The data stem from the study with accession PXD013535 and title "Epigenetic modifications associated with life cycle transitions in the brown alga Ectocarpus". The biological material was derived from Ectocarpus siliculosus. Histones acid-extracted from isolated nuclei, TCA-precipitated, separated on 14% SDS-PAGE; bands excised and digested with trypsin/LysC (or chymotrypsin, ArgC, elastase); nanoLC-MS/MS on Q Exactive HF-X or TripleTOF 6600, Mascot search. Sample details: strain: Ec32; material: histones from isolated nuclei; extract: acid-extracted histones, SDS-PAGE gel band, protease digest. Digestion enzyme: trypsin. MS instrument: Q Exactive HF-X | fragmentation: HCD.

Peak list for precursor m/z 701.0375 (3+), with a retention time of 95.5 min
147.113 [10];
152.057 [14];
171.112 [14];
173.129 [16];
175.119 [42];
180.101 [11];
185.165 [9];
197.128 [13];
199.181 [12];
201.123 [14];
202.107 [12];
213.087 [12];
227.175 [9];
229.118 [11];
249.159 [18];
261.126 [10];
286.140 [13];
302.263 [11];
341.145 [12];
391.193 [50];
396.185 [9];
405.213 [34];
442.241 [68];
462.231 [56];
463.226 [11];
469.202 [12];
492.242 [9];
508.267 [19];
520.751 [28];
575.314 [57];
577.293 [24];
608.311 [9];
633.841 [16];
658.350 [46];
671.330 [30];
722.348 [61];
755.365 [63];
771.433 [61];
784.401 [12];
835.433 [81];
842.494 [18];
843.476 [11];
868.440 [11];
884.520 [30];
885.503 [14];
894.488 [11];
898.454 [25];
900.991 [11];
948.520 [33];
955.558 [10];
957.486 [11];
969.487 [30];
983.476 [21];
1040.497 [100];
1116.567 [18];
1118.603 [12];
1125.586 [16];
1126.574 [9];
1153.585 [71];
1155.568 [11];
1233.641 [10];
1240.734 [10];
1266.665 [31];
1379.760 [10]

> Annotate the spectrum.
175.119 (y1 +R), 391.193 (y3 +SE), 462.231 (y4 +A), 575.314 (y5 +L), 722.348 (y6 +M(+15.99)), 835.433 (y7 +L), 948.520 (y8 +L), 1233.641 (y11 +DGL), 442.241 (b4), 755.365 (b7 +PSE), 868.440 (b8 +L), 983.476 (b9 +D), 492.242 (b9^2+), 1040.497 (b10 +G), 520.751 (b10^2+), 1153.585 (b11 +L), 577.293 (b11^2+), 1266.665 (b12 +L), 633.841 (b12^2+), 1379.760 (b13 +L), 658.350 (y6-CH4SO), 771.433 (y7-CH4SO), 884.520 (y8-CH4SO), 608.311 (b6-H2O), 1125.586 (a11), 171.112 (int LG), 199.181 (int LL-CO), 201.123 (int LD-CO), 213.087 (int DP), 227.175 (int LL), 229.118 (int LD), 261.126 (int LM(+15.99)), 286.140 (int LGD)

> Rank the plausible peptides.
1) RLGDPSELDGLLLM(+15.99)LASER - almost certain, 99%

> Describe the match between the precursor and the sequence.
Computed m/z 701.0368, giving +1.0 ppm error.

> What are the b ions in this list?
b4, b7, b8, b9, b10, b11, b12 and b13.

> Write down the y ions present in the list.
y1, y3, y4, y5, y6, y7, y8 and y11.